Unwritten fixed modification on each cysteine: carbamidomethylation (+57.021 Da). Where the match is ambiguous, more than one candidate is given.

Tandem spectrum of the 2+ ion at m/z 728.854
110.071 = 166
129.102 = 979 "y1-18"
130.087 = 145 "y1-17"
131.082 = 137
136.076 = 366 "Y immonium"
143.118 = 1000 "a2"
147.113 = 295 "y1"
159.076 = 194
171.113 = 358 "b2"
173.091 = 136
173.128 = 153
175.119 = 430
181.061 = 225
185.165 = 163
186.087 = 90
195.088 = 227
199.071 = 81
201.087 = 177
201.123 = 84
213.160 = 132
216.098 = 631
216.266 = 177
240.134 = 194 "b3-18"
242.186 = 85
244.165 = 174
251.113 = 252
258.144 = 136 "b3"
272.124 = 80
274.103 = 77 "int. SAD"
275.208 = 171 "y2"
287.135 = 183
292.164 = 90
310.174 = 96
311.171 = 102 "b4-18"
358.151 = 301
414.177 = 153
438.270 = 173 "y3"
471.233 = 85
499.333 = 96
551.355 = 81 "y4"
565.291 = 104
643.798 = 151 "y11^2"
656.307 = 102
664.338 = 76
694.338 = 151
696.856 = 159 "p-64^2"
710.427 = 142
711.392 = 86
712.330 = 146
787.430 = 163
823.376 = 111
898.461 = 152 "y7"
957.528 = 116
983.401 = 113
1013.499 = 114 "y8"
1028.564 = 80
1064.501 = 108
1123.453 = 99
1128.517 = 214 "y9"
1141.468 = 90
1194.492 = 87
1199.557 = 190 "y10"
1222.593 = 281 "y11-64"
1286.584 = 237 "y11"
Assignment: GISADDM(ox)EALYKK
Probability: 99%
Calculated mass: 1455.6915 Da | Backbone bonds with an ion: 9 of 12 | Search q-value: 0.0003 | Protein match: Large ribosomal subunit protein uL18 C-terminal eukaryotes domain-containing protein (LOC100833119, I1IKC7) | Species: Brachypodium distachyon | Measured neutral mass: 1455.693 Da | Stretches of unproven order: G1-I2, M7-A9

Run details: Species of origin: Brachypodium distachyon. Protease: trypsin. Spectra were acquired on Q Exactive HF. The peak lists were processed by MaxQuant, which moves fragments of known charge to their 1+ m/z.